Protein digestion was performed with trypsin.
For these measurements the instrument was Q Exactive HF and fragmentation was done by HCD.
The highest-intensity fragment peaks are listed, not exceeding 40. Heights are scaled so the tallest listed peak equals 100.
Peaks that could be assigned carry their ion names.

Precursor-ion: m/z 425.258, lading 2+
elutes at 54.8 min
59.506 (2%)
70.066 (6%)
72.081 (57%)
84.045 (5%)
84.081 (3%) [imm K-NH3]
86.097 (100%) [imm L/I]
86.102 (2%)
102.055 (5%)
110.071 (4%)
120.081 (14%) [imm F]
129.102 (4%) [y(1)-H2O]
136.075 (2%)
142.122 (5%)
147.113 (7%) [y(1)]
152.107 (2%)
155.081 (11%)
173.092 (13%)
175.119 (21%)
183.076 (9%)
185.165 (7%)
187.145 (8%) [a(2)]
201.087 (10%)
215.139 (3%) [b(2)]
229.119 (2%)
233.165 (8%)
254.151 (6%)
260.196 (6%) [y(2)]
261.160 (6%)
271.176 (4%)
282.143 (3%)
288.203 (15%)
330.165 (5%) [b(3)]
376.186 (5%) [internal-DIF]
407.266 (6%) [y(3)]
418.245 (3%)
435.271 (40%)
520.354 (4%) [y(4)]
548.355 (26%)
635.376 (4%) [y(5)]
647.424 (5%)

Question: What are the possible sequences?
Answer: LTDIFLK [probable, 95%]